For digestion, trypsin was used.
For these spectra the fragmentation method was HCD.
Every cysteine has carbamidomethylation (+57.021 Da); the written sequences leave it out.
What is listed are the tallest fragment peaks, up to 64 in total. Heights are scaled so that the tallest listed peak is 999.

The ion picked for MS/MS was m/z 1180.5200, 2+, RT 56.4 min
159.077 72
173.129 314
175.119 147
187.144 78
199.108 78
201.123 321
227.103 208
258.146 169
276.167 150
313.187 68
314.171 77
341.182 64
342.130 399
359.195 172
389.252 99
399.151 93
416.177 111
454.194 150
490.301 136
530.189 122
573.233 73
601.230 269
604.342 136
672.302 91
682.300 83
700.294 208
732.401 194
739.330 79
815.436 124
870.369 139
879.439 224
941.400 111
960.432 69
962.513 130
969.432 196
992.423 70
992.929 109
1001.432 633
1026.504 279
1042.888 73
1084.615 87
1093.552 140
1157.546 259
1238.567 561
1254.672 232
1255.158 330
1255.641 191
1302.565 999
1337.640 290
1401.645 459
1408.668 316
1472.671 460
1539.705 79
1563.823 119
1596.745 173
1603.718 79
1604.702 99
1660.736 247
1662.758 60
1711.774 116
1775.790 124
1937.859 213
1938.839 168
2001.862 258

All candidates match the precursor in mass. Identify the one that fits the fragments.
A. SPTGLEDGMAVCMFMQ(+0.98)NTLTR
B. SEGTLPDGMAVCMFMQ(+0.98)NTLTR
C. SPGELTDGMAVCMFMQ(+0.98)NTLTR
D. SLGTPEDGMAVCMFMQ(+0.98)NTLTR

Choice D, SLGTPEDGMAVCMFMQ(+0.98)NTLTR. Series b and y, matched ions: 11 for A, 11 for B, 11 for C and 15 for D.

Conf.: probable, 85%
Matched peaks: 175.119 -> y1 +R, 276.167 -> y2 +T, 389.252 -> y3 +L, 490.301 -> y4 +T, 604.342 -> y5 +N, 1302.565 -> y10, 1401.645 -> y11 +V, 1472.671 -> y12 +A, 1603.718 -> y13 +M, 1660.736 -> y14 +G, 2001.862 -> y17 +PED, 1001.432 -> y17(2+), 201.123 -> b2 +SL, 258.146 -> b3 +G, 359.195 -> b4 +T, 992.423 -> y17-18(2+), 992.929 -> y17-17(2+), 341.182 -> b4-18, 682.300 -> b7-18, 739.330 -> b8-18, 870.369 -> b9-18, 941.400 -> b10-18, 173.129 -> a2, 159.077 -> int. GT, 199.108 -> int. TP, 227.103 -> int. PE, 342.130 -> int. PED, 399.151 -> int. PEDG, 530.189 -> int. PEDGM, 601.230 -> int. PEDGMA